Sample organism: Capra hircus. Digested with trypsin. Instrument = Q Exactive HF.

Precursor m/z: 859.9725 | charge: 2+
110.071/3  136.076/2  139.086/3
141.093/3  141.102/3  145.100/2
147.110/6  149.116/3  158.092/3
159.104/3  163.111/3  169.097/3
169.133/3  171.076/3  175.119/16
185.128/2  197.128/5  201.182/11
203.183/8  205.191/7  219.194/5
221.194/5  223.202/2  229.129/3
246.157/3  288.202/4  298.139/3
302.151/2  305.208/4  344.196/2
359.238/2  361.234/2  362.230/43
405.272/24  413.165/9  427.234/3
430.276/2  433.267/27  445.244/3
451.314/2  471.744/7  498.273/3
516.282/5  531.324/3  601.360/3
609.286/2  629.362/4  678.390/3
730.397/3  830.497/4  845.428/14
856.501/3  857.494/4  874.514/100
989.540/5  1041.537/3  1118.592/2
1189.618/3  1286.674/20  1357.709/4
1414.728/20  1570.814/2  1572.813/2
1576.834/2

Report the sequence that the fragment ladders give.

The 2+ precursor at m/z 859.9725 corresponds to a neutral mass of 1717.930 Da.

y series, C-terminal end first, starting from the mass of water plus a proton (19.018):
y1 175.119: +156.101 = R
y2 246.157: +71.038 = A
y3 359.238: +113.081 = L/I
y4 430.276: +71.038 = A
y5 531.324: +101.048 = T
y6 678.390: +147.066 = F
y8 874.514: +196.124 = a gap (could be P + V, in either order)
y9 989.540: +115.026 = D
y10 1118.592: +129.052 = E
y11 1189.618: +71.026 = A
y12 1286.674: +97.056 = P
y13 1357.709: +71.035 = A
Step from the last y ion to MH+: 361.23 = G with the terminal +304.21

The b series is read from the N-terminus and starts from a proton (1.007):
b1 362.230: +361.223 = G with the terminal +304.21
b2 433.267: +71.037 = A
b4 601.360: +168.093 = a gap (could be A + P, in either order)
b5 730.397: +129.037 = E
b6 845.428: +115.031 = D
b8 1041.537: +196.109 = a gap (could be P + V, in either order)

Putting the steps together: (itraq8)-GAPAED[196.109 Da]FTALAR. This is not a full sequence. Mass does not tell L from I, so L stands for either.

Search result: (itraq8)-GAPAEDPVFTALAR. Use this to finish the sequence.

Gap 196.109 -> PV (196.121)
Peptide mass: 1717.931 Da (calculated).

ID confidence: 99%
Interpreted peaks:
874.514,y8
362.230,b1
433.267,b2
405.272,a2
1286.674,y12
175.119,y1
845.428,b6
413.165,int(PAED)
989.540,y9
516.282,int(PVFTA)
197.128,int(PV)
1357.709,y13
857.494,y8-NH3
629.362,int(PVFTAL)
246.157,y2
678.390,y6
856.501,y8-H2O
169.133,int(PV-CO)
730.397,b5
141.102,int(AP-CO)
298.139,int(PAE)
1041.537,b8
1189.618,y11
169.097,int(AP)
229.129,y2-NH3
531.324,y5
445.244,int(PVFT)
601.360,b4
158.092,y1-NH3
344.196,int(PVF)
609.286,int(PAEDPV)
430.276,y4
185.128,int(AL)
1118.592,y10
359.238,y3